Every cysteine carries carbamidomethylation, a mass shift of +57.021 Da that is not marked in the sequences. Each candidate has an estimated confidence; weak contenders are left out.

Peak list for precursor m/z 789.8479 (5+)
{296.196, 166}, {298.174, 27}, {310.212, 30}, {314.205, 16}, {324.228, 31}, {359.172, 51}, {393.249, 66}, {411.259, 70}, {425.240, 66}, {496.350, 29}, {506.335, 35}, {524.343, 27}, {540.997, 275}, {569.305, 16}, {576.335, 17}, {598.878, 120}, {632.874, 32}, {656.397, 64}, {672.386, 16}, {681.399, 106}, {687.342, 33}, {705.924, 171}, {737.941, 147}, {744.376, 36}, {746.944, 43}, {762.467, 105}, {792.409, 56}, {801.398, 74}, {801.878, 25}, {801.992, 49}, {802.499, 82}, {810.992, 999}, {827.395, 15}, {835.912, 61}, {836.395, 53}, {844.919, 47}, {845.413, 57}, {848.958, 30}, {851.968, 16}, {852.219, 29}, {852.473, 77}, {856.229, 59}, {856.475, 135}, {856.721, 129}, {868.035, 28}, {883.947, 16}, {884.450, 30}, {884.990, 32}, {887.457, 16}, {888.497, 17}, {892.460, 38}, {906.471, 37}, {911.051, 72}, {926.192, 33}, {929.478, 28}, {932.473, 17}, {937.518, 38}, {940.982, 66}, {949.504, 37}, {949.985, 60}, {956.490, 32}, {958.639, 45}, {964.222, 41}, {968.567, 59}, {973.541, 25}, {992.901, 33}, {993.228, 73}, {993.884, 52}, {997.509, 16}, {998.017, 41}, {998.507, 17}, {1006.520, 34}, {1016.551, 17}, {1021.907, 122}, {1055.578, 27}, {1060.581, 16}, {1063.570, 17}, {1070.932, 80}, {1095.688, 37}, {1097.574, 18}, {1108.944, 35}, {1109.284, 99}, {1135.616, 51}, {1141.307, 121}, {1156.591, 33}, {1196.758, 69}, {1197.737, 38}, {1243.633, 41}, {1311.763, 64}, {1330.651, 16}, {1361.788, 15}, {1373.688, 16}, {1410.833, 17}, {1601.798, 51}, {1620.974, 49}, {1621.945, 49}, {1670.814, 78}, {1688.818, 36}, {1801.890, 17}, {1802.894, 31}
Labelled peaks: 958.639 -> y8, 1095.688 -> y9, 598.878 -> y10 2+, 1311.763 -> y11, 1410.833 -> y12, 705.924 -> y12 2+, 762.467 -> y13 2+, 1620.974 -> y14, 810.992 -> y14 2+, 540.997 -> y14 3+, 911.051 -> y16 2+, 968.567 -> y17 2+, 926.192 -> y24 3+, 992.901 -> y26 3+, 1021.907 -> y27 3+, 1070.932 -> y28 3+, 1108.944 -> y29 3+, 1141.307 -> y30 3+, 314.205 -> b3, 411.259 -> b4, 524.343 -> b5, 801.992 -> y14-H2O 2+, 296.196 -> b3-H2O, 393.249 -> b4-H2O, 506.335 -> b5-H2O, 1097.574 -> b20-H2O 2+, 496.350 -> a5, 298.174 -> SLP internal, 310.212 -> PLV internal, 324.228 -> LPL internal, 359.172 -> PNF internal, 425.240 -> PLVD internal, 569.305 -> PLPNF internal, 802.499 -> y14-H2O 2+ 13C, 993.228 -> y26 3+ 13C, 1109.284 -> y29 3+ 13C
Rank 1: ISLPLPNFSSLNLRETNLDSLPLVDTHSKRTLLIK
Reliability: confident, 99%
Runners-up: n/a
Modifications: none
Theoretical neutral mass: 3944.2099 Da
Backbone bonds with an ion: 17 of 34
Protein match: Vimentin (VIM, P08670)
Residues: 411-445
Order not shown by the fragments: I1-L3, S10-L11, N12-L18, S20-L21, S28-K35

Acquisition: Sample source (organism): Homo sapiens. Sample details: clinical group: rheumatoid arthritis; material: CD14+ monocytes; method: LC-MS/MS Q Exactive. Enzyme used for proteolysis: trypsin. Fragmentation | HCD.